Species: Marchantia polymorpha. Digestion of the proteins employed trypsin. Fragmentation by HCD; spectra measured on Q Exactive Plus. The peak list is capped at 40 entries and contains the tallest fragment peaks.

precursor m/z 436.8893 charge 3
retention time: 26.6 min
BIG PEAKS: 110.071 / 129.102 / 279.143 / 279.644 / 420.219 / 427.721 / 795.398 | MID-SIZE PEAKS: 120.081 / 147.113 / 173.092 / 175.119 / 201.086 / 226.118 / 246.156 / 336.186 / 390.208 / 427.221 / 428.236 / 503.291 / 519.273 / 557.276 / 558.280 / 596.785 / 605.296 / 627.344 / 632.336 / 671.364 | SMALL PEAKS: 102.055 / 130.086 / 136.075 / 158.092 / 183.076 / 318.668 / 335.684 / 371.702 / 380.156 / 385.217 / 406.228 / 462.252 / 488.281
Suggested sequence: VGDNKYEISQR (confidence 99%)
Modifications: none; Chemical formula: C55H89N17O20; Calculated monoisotopic mass: 1307.6470 Da; Error: -0.7 ppm; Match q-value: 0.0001; Residues whose order the peaks leave open: G2-D3, S9-Q10
What each peak is: [(175.12, "y1+"), (390.21, "y3+"), (503.29, "y4+"), (632.34, "y5+"), (795.40, "y6+"), (462.25, "y7++"), (519.27, "y8++"), (605.30, "y10++"), (158.09, "y1-NH3+"), (596.79, "y10-NH3++"), (129.10, "a2+"), (102.06, "E immonium"), (136.08, "Y immonium")]